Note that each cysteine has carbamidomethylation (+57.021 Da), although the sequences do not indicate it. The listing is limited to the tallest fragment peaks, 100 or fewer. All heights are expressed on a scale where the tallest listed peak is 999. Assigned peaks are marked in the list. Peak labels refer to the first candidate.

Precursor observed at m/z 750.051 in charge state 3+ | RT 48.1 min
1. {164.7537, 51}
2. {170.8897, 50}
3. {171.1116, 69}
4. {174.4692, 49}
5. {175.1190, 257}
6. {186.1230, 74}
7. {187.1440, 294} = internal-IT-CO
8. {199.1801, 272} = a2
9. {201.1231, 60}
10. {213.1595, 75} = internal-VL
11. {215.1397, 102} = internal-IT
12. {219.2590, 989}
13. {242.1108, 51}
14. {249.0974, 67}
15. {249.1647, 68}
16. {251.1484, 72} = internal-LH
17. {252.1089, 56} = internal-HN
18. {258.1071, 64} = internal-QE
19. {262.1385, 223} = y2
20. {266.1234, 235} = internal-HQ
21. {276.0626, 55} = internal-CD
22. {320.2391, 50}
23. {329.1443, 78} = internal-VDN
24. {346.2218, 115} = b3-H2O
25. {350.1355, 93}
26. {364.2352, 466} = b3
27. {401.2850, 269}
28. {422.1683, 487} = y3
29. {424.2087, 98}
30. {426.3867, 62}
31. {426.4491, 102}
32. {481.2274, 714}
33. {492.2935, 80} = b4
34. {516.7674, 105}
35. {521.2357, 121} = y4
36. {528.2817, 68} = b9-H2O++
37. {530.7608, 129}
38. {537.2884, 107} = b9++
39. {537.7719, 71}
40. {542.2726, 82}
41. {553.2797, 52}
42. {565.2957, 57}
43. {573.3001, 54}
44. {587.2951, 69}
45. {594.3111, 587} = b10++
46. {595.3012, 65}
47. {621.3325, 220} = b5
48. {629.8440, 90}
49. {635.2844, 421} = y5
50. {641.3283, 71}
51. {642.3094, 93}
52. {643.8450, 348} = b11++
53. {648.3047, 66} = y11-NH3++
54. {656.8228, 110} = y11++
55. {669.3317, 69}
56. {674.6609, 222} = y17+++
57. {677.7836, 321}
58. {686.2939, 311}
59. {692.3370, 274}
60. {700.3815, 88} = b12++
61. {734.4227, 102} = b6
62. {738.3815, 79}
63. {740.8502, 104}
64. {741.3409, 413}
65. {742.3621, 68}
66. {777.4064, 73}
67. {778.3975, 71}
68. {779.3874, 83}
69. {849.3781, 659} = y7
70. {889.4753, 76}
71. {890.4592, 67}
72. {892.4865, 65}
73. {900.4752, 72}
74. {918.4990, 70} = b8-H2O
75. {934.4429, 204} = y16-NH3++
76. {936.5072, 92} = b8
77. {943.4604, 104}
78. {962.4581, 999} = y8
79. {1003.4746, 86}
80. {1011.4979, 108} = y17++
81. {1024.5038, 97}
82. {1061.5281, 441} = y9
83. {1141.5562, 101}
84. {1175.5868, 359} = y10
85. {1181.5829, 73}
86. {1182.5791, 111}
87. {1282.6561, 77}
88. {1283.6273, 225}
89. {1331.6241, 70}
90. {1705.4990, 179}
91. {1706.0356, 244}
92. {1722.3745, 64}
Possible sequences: {"LLHQEITTHNVLVDNVCDK": "99%"}
Molecular formula: C96H158N28O32S
Monoisotopic mass: 2247.1318 Da
Cleavages seen: 14 of 18
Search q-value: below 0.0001
Protein's organism: Drosophila melanogaster
Observed mass: 2247.131 Da
Residues the ladder does not order: V13-D14, D18-K19

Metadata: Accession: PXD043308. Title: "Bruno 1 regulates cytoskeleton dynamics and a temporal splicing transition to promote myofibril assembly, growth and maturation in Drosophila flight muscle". The sample was sourced from Drosophila melanogaster. Recorded for this sample: material: flight muscle. The peptides come from proteins digested with trypsin. Data were collected with HCD fragmentation on Q Exactive HF.